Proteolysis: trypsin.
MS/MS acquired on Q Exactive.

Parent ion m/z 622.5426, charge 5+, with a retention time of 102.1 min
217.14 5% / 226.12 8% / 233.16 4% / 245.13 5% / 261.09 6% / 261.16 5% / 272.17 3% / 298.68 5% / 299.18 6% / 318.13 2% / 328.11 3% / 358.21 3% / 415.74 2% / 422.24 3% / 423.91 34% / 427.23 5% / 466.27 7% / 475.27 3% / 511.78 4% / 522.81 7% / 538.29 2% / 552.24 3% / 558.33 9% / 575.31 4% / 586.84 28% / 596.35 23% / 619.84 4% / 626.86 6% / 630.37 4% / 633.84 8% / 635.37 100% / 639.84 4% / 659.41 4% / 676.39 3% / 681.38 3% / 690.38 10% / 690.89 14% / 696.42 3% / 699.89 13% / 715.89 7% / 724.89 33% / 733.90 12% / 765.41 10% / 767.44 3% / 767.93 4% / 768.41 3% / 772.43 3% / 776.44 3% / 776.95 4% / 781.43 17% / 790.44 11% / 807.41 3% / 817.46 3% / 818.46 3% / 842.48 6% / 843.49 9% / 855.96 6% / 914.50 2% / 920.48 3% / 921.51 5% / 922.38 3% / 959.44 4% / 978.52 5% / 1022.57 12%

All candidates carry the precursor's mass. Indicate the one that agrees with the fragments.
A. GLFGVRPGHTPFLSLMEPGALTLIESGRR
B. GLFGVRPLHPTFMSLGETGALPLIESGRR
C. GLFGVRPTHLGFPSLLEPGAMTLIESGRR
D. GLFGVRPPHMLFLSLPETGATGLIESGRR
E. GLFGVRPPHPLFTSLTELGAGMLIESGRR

A - GLFGVRPGHTPFLSLMEPGALTLIESGRR.

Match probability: 0.99
Peak identities: 217.14 PF-CO internal, 226.12 PGA internal, 233.16 LF-CO internal, 245.13 PF internal, 261.09 ME internal, 261.16 LF internal, 358.21 PFL internal, 415.74 y7(2+), 423.91 y12(3+), 466.27 y8(2+), 475.27 y4, 511.78 b10(2+), 522.81 y9(2+), 558.33 y10(2+), 586.84 y11(2+), 626.86 y12-NH3(2+), 630.37 b6, 633.84 b12(2+), 635.37 y12(2+), 681.38 b13-H2O(2+), 690.38 b13(2+), 690.89 y13-H2O(2+), 699.89 y13(2+), 724.89 b14-H2O(2+), 733.90 b14(2+), 765.41 y14(2+), 781.43 b15-H2O(2+), 790.44 b15(2+), 855.96 b16(2+), 914.50 y8-NH3, 920.48 b17(2+), 921.51 b9